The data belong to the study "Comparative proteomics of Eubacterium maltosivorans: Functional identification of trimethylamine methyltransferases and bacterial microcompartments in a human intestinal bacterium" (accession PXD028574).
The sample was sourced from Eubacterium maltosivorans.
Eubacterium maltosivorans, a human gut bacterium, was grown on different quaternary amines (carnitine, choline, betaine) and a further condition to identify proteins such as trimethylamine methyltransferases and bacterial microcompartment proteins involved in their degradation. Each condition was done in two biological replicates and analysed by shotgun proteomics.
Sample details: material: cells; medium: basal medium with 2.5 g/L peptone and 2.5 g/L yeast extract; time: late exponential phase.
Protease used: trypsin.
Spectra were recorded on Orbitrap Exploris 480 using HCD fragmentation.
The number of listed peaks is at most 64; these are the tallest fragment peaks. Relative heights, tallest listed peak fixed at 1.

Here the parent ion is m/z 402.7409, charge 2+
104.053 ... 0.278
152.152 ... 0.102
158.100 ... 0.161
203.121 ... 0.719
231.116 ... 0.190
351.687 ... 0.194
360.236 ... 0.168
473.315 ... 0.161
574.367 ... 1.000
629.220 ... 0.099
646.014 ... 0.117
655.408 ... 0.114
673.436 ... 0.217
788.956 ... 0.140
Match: MVTLGKR
Posterior probability: 99%
Modifications: none | Precursor error: -1.9 ppm | Matched intensity: 75% | Bonds covered: 4 of 6 | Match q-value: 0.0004 | Protein: Large ribosomal subunit protein bL17 (rplQ, A0A4P9C891) | Position in protein: 48-54 | Observed mass: 803.467 Da | Residues the ladder does not order: G5-R7
Peak identities:
ion	m/z
immonium M	104.053
a2	203.121
b2	231.116
y3	360.236
y4	473.315
y5	574.367
y6	673.436